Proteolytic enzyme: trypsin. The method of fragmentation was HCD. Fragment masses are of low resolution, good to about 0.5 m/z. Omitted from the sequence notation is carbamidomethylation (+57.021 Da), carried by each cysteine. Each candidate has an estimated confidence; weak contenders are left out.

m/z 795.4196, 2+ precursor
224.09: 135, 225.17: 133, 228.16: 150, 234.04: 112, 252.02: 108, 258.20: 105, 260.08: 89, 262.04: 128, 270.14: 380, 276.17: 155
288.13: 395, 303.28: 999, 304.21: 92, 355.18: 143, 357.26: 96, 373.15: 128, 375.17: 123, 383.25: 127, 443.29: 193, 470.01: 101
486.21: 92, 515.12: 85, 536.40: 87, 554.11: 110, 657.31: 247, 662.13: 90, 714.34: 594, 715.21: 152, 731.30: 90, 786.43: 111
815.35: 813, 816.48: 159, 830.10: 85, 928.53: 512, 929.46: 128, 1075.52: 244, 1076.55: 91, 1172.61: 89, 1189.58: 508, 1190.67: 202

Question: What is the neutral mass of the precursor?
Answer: (m/z − 1.00728) × 2 = 1588.825 Da.

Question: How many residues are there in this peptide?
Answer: The peptide is 15 residues long.

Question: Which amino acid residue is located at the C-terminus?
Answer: R, arginine.

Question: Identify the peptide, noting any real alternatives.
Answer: ESAINFLTGPAADKR
ID confidence: 99%

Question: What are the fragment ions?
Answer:
a3	260.08
b3-H2O	270.14
b3	288.13
y2	303.28
a4	373.15
b4-H2O	383.25
b5	515.12
y6	657.31
b6	662.13
y7	714.34
y7 isotope	715.21
p-H2O^2+	786.43
y8	815.35
y8 isotope	816.48
y9	928.53
y9 isotope	929.46
y10	1075.52
y10 isotope	1076.55
b12 or y11-NH3	1172.61
y11	1189.58
y11 isotope	1190.67

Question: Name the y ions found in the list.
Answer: y2, y6, y7, y8, y9, y10 and y11.